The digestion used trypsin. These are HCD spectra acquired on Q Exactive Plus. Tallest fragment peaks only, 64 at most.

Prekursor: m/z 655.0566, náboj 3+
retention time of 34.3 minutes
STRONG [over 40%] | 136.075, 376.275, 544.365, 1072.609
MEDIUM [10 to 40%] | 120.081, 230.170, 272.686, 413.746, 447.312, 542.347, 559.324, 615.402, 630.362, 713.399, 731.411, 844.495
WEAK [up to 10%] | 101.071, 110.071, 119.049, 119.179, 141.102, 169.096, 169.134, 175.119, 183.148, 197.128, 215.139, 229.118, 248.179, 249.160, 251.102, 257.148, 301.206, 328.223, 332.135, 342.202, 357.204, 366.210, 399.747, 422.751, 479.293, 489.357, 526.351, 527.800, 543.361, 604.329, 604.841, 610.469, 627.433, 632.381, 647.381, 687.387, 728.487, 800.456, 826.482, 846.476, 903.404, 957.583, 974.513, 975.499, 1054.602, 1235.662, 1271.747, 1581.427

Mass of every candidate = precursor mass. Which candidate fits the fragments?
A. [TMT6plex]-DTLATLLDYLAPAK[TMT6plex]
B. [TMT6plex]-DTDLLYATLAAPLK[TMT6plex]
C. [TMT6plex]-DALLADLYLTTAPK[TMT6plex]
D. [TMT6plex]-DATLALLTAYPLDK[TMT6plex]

The peptide is [TMT6plex]-DTLATLLDYLAPAK[TMT6plex] (A). b and y ions matched in the spectrum: 13 for A, 4 for B, 3 for C and 2 for D.

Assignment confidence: 99%
Explained peaks: 136.075 -> Y immonium, 141.102 -> int(AP-CO), 169.096 -> int(AP), 197.128 -> int(TL-H2O), 215.139 -> int(TL), 229.118 -> int(LD), 230.170 -> tag ion, 272.686 -> y(3)^2, 328.223 -> int(TLL), 342.202 -> int(LLD), 376.275 -> y(1), 447.312 -> y(2), 526.351 -> y(3)-H2O, 544.365 -> y(3), 559.324 -> b(3), 615.402 -> y(4), 630.362 -> b(4), 713.399 -> b(5)-H2O, 728.487 -> y(5), 731.411 -> b(5), 826.482 -> b(6)-H2O, 844.495 -> b(6), 957.583 -> b(7), 1054.602 -> b(8)-H2O, 1072.609 -> b(8), 1235.662 -> b(9)